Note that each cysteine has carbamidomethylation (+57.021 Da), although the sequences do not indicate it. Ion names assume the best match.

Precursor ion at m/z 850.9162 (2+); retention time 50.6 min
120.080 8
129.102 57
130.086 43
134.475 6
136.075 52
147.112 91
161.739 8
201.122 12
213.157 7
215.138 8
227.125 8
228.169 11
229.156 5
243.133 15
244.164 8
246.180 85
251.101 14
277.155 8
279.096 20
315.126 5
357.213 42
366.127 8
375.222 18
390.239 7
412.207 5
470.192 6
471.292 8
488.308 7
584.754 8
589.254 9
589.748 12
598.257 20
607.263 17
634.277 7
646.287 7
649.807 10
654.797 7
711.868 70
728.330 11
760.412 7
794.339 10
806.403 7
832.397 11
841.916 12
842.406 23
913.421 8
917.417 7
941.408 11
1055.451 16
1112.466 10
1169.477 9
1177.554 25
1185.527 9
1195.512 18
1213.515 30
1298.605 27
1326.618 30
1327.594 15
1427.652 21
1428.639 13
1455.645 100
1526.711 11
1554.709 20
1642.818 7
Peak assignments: 147.112 -> y1 +K, 246.180 -> y2 +V, 375.222 -> y3 +E, 488.308 -> y4 +I, 760.412 -> y7 +NGT, 711.868 -> y13++, 279.096 -> b2 +YD, 366.127 -> b3 +S, 794.339 -> b7, 941.408 -> b8 +F, 1055.451 -> b9 +N, 1112.466 -> b10 +G, 1213.515 -> b11 +T, 607.263 -> b11++, 1326.618 -> b12 +I, 1455.645 -> b13 +E, 728.330 -> b13++, 1554.709 -> b14 +V, 129.102 -> y1-H2O, 130.086 -> y1-NH3, 228.169 -> y2-H2O, 229.156 -> y2-NH3, 357.213 -> y3-H2O, 1195.512 -> b11-H2O, 598.257 -> b11-H2O++, 654.797 -> b12-H2O++, 251.101 -> a2, 1185.527 -> a11, 1298.605 -> a12, 1427.652 -> a13, 1526.711 -> a14, 841.916 -> parent-H2O++, 842.406 -> parent-NH3++, 215.138 -> internal-TI, 243.133 -> internal-IE, 120.080 -> F immonium, 136.075 -> Y immonium
Proposed peptide: YDSSQGRFNGTIEVK
Probability: 0.99
PTMs: none
Molecular formula: C73H113N21O26
Cleavages seen: 10 of 14
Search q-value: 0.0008
Observed mass: 1699.818 Da

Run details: The proteins had been digested by trypsin. Acquired on Q Exactive Plus with HCD.